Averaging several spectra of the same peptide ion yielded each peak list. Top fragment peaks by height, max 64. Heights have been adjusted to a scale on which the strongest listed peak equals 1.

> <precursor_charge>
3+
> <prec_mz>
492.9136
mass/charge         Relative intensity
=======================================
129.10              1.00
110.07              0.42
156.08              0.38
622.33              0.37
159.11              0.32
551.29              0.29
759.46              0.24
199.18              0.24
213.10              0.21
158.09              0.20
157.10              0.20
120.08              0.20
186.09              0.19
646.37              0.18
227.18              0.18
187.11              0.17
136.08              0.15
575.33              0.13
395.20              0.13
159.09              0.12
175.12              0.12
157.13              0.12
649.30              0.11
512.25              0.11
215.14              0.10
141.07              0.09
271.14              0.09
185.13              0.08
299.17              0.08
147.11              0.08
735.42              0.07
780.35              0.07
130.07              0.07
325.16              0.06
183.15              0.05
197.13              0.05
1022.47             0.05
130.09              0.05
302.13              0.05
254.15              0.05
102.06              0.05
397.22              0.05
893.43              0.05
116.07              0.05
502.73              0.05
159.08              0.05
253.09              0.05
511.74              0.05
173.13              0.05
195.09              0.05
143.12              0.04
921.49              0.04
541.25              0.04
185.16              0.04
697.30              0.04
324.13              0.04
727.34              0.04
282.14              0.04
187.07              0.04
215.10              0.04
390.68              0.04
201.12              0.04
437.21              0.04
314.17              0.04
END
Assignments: 156.08 -> y(1) +H, 213.10 -> y(2) +G, 397.22 -> y(4) +AI, 512.25 -> y(5) +D, 649.30 -> y(6) +H, 325.16 -> y(6)^2, 780.35 -> y(7) +M, 390.68 -> y(7)^2, 893.43 -> y(8) +L, 1022.47 -> y(9) +E, 511.74 -> y(9)^2, 157.10 -> b(2) +GV, 271.14 -> b(3) +N, 195.09 -> y(2)-18, 502.73 -> y(9)-18^2, 129.10 -> a(2), 299.17 -> NAI internal, 314.17 -> AIE internal, 324.13 -> HDA internal, 437.21 -> HDAI internal, 102.06 -> immonium E, 110.07 -> immonium H
Proposed sequence: GVNAIELMHDAIGH, 0.99
Modified residues: none; Molecular formula: C63H101N19O20S; Monoisotopic mass: 1475.7191 Da; Organism: Escherichia coli; Order taken from the database: G1-V2, A4-I5, A11-I12

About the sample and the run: The sample is from Escherichia coli. Dissociation method: HCD.